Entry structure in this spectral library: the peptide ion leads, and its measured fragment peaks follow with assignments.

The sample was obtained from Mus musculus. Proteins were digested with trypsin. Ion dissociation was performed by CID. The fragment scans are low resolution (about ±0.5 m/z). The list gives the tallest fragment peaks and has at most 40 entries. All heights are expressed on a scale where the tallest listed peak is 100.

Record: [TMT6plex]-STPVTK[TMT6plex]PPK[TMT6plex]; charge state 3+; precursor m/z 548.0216
[
230.2|16
317.2|6 "b1"
376.2|13 "y1"
418.1|11 "b2"
423.8|5
429.8|83
464.4|11 "y4²⁺"
473.2|8 "y2"
489.5|5
495.6|6
514.6|19 "y5²⁺"
522.9|10
526.3|15
527.1|8
530.2|9
531.9|17
533.2|46
535.6|6
536.7|84 "b6²⁺"
537.8|5
539.1|15
542.0|28 "parent-H2O³⁺"
570.2|40 "y3"
571.1|8 "y3 M+1"
612.6|31 "y7²⁺"
613.3|7
614.3|5
663.3|8 "y8²⁺"
666.4|76
677.7|5
706.9|26
734.3|7
735.2|8
736.4|6
742.6|100
743.3|61
744.3|84
937.3|5
938.6|5
940.3|5
]
Match probability: 99%